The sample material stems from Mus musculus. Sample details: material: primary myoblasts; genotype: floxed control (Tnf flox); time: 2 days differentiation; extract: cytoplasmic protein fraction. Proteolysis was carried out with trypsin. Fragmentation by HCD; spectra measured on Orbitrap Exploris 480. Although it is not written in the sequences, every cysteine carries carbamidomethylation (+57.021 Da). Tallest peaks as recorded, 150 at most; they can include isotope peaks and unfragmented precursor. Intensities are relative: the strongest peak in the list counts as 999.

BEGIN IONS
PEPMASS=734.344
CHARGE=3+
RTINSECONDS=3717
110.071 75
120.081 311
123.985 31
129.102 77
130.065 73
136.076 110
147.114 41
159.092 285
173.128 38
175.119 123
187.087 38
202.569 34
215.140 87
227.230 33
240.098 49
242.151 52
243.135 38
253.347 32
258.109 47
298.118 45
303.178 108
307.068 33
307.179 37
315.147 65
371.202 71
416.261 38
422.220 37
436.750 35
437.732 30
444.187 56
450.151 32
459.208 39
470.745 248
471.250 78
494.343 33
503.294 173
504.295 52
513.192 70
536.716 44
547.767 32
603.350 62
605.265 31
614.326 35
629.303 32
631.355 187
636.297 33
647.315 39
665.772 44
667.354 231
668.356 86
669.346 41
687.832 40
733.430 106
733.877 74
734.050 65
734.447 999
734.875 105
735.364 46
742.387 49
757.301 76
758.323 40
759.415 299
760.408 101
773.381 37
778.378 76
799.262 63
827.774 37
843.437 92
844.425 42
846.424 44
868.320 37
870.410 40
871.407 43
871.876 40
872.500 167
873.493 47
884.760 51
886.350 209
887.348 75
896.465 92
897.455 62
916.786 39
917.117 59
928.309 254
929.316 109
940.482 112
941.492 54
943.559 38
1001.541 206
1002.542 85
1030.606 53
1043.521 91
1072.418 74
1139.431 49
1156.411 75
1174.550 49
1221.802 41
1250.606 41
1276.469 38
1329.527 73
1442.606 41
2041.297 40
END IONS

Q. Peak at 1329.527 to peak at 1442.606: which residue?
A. The residue matching the gap of 113.079 is leucine or isoleucine (L/I), residue mass 113.084.

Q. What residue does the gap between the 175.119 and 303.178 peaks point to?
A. Gap 128.059: glutamine (Q), residue mass 128.059.

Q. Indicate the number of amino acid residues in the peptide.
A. Its length is 18 residues.

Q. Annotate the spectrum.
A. 175.12: y1 +R, 303.18: y2 +Q, 416.26: y3 +I, 503.29: y4 +S, 631.36: y5 +Q, 759.42: y6 +Q, 872.50: y7 +L, 436.75: y7^2, 1001.54: y8 +E, 757.30: b7, 886.35: b8 +E, 1072.42: b9 +W, 536.72: b9^2, 1329.53: b11 +QE, 1442.61: b12 +L, 614.33: y5-NH3, 307.18: y5-H2O^2, 742.39: y6-NH3, 371.20: y6-H2O^2, 871.41: y14-H2O^2, 868.32: b8-H2O, 444.19: int(EWQ), 159.09: imm. W, 504.30: y4 M+1, 887.35: b8 M+1, 1002.54: y8 M+1

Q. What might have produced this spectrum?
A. (pyro)-QSKDDEAEWQELQQSIQR (confidence 99%)

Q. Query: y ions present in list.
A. y1, y2, y3, y4, y5, y6, y7 and y8.

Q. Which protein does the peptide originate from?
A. Translocation protein SEC63 homolog (Sec63, Q8VHE0), residues 605 to 622.

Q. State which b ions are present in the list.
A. b7, b8, b9, b11 and b12.

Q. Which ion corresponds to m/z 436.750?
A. That peak, m/z 436.750, is y7^2: the last 7 residues (LQQSIQR), charge 2+.